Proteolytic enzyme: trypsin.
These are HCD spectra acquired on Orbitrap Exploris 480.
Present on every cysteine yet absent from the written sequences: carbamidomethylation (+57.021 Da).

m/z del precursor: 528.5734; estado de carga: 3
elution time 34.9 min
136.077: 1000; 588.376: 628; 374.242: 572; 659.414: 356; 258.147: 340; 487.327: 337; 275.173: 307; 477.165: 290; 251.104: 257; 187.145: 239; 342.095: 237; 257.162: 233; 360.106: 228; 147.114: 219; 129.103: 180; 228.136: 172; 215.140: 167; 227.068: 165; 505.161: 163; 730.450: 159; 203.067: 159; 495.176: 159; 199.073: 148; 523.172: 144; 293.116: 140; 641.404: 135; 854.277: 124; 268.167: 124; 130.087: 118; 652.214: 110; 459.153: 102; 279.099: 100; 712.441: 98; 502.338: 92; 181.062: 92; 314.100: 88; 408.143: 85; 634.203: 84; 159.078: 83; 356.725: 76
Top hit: EDDYESDAATIVQK
Confidence: very high
Alternatives: -
Modifications: none | Precursor error: -0.9 ppm | Share of listed intensity explained: 88% | Backbone bonds with an ion: 10 of 13 | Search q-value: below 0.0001 | Neutral mass: 1582.698 Da
What each peak is:
136.077: 1000 (imm(Y)); 588.376: 628 (y5); 374.242: 572 (y3); 659.414: 356 (y6); 258.147: 340 (y2-17); 487.327: 337 (y4); 275.173: 307 (y2); 477.165: 290 (?); 251.104: 257 (internal DY-28); 187.145: 239 (internal TI-28); 342.095: 237 (b3-18); 257.162: 233 (y2-18); 360.106: 228 (b3); 147.114: 219 (y1); 129.103: 180 (y1-18); 228.136: 172 (internal VQ); 215.140: 167 (internal TI); 227.068: 165 (b2-18); 505.161: 163 (b4-18); 730.450: 159 (y7); 203.067: 159 (internal SD); 495.176: 159 (a4); 199.073: 148 (?); 523.172: 144 (b4); 293.116: 140 (internal YE); 641.404: 135 (y6-18); 854.277: 124 (b7); 268.167: 124 (?); 130.087: 118 (y1-17); 652.214: 110 (b5); 459.153: 102 (?); 279.099: 100 (internal DY); 712.441: 98 (y7-18); 502.338: 92 (?); 181.062: 92 (?); 314.100: 88 (?); 408.143: 85 (internal DYE); 634.203: 84 (b5-18); 159.078: 83 (?); 356.725: 76 (y7-18^2+)